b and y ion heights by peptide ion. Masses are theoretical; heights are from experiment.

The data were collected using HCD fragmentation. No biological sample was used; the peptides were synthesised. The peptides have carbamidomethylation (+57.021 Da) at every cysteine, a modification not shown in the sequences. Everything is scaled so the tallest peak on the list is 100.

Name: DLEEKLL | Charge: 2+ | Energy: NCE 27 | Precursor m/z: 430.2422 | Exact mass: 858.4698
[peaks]
(132.102, 29.0) (y1)
(229.118, 52.0) (b2)
(245.186, 5.0) (y2)
(358.161, 7.0) (b3)
(372.729, 10.0) (y6²⁺)
(373.281, 18.0) (y3)
(487.203, 5.0) (b4)
(502.324, 34.0) (y4)
(615.298, 5.0) (b5)
(631.366, 100.0) (y5)
(728.383, 16.0) (b6)

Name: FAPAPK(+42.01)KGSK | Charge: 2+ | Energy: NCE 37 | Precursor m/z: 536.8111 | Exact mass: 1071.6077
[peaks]
(147.113, 5.0) (y1)
(219.113, 12.0) (b2)
(291.166, 4.0) (y3)
(316.166, 2.0) (b3)
(343.713, 34.0) (y6²⁺)
(379.232, 10.0) (y7²⁺)
(419.261, 12.0) (y4)
(427.758, 58.0) (y8²⁺)
(463.277, 6.0) (y9²⁺)
(589.367, 4.0) (y5)
(686.420, 100.0) (y6)
(757.457, 19.0) (y7)
(854.509, 31.0) (y8)

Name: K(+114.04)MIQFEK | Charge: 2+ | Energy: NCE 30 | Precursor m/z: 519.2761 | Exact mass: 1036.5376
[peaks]
(147.113, 44.0) (y1)
(276.155, 18.0) (y2)
(308.168, 1.0) (b4²⁺)
(374.186, 19.0) (b2)
(423.224, 43.0) (y3)
(487.270, 24.0) (b3)
(551.282, 35.0) (y4)
(615.328, 10.0) (b4)
(664.366, 100.0) (y5)
(762.397, 11.0) (b5)
(795.407, 53.0) (y6)
(891.439, 10.0) (b6)

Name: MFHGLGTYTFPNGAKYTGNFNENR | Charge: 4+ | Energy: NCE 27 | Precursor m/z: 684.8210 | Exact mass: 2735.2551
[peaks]
(175.119, 3.0) (y1)
(289.162, 4.0) (y2)
(340.162, 4.0) (y5²⁺)
(416.175, 3.0) (b3)
(418.204, 2.0) (y3)
(454.210, 2.0) (b8²⁺)
(504.734, 7.0) (b9²⁺)
(527.918, 35.0) (y14³⁺)
(532.247, 9.0) (y4)
(576.941, 4.0) (y15³⁺)
(586.281, 5.0) (b5)
(621.797, 3.0) (y10²⁺)
(643.302, 2.0) (b6)
(657.315, 3.0) (y11²⁺)
(679.316, 5.0) (y5)
(685.826, 33.0) (y12²⁺)
(712.327, 2.0) (b13²⁺)
(742.847, 14.0) (y13²⁺)
(744.350, 10.0) (b7)
(791.374, 100.0) (y14²⁺)
(793.359, 7.0) (y6)
(850.380, 6.0) (y7)
(864.908, 9.0) (y15²⁺)
(907.413, 7.0) (b8)
(915.432, 4.0) (y16²⁺)
(951.428, 8.0) (y8)
(972.459, 2.0) (b18²⁺)
(1008.461, 11.0) (b9)
(1114.491, 9.0) (y9)
(1155.529, 6.0) (b10)
(1242.586, 3.0) (y10)

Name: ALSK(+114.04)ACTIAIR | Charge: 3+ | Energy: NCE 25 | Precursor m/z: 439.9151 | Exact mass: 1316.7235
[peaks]
(175.119, 10.0) (y1)
(185.128, 41.0) (b2)
(236.666, 4.0) (y4²⁺)
(272.160, 2.0) (b3)
(287.190, 1.0) (y5²⁺)
(288.203, 10.0) (y2)
(293.171, 2.0) (b5²⁺)
(359.240, 84.0) (y3)
(367.205, 5.0) (y6²⁺)
(373.187, 2.0) (b6²⁺)
(402.723, 2.0) (y7²⁺)
(423.711, 2.0) (b7²⁺)
(472.324, 38.0) (y4)
(514.298, 3.0) (b4)
(523.792, 11.0) (y8²⁺)
(567.308, 100.0) (y9²⁺)
(573.372, 40.0) (y5)
(585.336, 7.0) (b5)
(623.850, 6.0) (y10²⁺)
(733.403, 21.0) (y6)
(745.366, 3.0) (b6)
(804.440, 48.0) (y7)
(846.414, 11.0) (b7)
(959.498, 2.0) (b8)

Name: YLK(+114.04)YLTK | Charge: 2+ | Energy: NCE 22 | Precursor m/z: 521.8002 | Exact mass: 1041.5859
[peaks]
(147.113, 27.0) (y1)
(248.160, 22.0) (y2)
(277.155, 31.0) (b2)
(361.245, 9.0) (y3)
(383.727, 7.0) (y5²⁺)
(440.269, 13.0) (y6²⁺)
(519.293, 23.0) (b3)
(524.308, 29.0) (y4)
(766.446, 100.0) (y5)
(795.440, 10.0) (b5)
(879.530, 15.0) (y6)
(896.488, 15.0) (b6)

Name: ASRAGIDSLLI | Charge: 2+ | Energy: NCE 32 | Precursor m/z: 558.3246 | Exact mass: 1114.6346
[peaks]
(132.102, 12.0) (y1)
(245.186, 24.0) (y2)
(315.178, 1.0) (b3)
(379.693, 8.0) (b8²⁺)
(436.235, 2.0) (b9²⁺)
(443.236, 1.0) (b5)
(556.320, 4.0) (b6)
(671.347, 19.0) (b7)
(758.379, 50.0) (b8)
(871.463, 100.0) (b9)
(957.573, 4.0) (y9)
(984.547, 20.0) (b10)

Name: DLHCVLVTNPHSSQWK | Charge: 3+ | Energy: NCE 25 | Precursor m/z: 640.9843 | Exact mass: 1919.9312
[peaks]
(366.177, 27.3) (b3)
(435.217, 45.5) (y7²⁺)
(542.762, 9.1) (y9²⁺)
(625.276, 9.1) (b5)
(635.315, 100.0) (y5)
(648.838, 18.2) (y11²⁺)
(698.373, 9.1) (y12²⁺)
(738.360, 18.2) (b6)
(778.388, 36.4) (y13²⁺)
(837.429, 9.1) (b7)
(869.426, 27.3) (y7)